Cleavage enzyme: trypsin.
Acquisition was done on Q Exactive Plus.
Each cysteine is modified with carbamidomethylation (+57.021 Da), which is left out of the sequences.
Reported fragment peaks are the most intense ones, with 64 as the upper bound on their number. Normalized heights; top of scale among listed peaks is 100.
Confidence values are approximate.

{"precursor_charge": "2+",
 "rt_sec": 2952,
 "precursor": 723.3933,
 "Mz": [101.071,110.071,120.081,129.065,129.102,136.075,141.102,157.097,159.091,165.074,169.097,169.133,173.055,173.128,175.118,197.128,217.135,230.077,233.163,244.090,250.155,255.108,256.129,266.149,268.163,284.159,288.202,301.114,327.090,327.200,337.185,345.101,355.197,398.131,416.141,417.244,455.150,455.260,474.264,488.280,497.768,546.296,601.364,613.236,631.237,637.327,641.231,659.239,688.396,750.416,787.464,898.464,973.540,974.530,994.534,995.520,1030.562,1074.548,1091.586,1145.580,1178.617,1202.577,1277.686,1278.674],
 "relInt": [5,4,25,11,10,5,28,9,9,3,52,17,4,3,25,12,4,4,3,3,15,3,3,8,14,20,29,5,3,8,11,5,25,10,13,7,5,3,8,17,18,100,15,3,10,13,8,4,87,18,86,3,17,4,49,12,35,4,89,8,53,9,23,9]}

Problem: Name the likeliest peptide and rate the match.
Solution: APVSPPFLYGLER 99%

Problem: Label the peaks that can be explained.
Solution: 120.081 = immonium F, 136.075 = immonium Y, 141.102 = a2, 169.097 = b2, 169.133 = int(PV-CO), 175.118 = y1, 197.128 = int(PV), 250.155 = b3-H2O, 266.149 = int(PVS-H2O), 268.163 = b3, 284.159 = int(PVS), 327.200 = a4, 337.185 = b4-H2O, 355.197 = b4, 417.244 = y3, 455.260 = int(PPFL), 474.264 = y4, 497.768 = y8^2, 546.296 = y9^2, 637.327 = y5, 750.416 = y6, 994.534 = y8, 1091.586 = y9, 1178.617 = y10, 1277.686 = y11

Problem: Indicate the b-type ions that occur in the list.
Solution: b2, b3 and b4.

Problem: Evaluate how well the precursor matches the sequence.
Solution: Theory gives m/z 723.3930; the error is then +0.4 ppm.

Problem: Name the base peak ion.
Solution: The peak at m/z 546.296 belongs to y9^2, i.e. the last 9 residues (PPFLYGLER), charge 2+.

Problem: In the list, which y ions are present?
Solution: y1, y3, y4, y5, y6, y8, y9, y10 and y11.